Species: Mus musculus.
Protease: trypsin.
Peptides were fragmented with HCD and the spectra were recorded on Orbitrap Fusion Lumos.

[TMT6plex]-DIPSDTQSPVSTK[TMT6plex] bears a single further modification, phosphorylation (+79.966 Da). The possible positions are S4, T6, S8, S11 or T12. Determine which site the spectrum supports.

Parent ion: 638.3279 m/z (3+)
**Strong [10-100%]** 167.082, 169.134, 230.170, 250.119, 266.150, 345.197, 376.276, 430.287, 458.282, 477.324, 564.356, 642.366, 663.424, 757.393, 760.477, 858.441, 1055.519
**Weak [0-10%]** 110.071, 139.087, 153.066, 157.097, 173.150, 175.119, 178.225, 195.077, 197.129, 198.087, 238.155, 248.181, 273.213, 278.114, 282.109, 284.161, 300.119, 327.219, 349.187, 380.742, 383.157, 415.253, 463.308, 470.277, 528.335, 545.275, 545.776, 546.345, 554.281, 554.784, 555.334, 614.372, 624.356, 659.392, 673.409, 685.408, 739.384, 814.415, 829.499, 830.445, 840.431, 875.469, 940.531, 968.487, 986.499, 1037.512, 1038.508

The peptide is [TMT6plex]-DIPSDTQS[Phospho]PVSTK[TMT6plex], with the modification on S8. Looking at b6 at 858.441 and b7 at 986.499, the match is with S8, not with T6. The fragment evidence, y3 at 564.356, y4 at 663.424 and y5 at 760.477, agrees with S8 but not with S11. S8 fits b4 at 642.366, b5 at 757.393 and b6 at 858.441; the alternative, S4, fails to.

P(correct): 0.99
Peak assignments: y3 564.356, b2 458.282, b5 757.393, b1 345.197, y2 477.324, intact tag 230.170, y1 376.276, y4 663.424, a2 430.287, internal PV-CO 169.134, b6 858.441, internal PVS-H2O 266.150, y5 760.477, b4 642.366, b7 986.499, b6-H2O 840.431, y6-H3PO4^2 415.253, internal PV 197.129, y3-H2O 546.345, b4-H2O 624.356, internal PSD-H2O 282.109, internal PSD 300.119, y6-H3PO4 829.499, b3 555.334, y5^2 380.742, b7-H2O 968.487, a6 830.445, a4 614.372, b5-H2O 739.384, y7-NH3 1038.508, internal PVS 284.161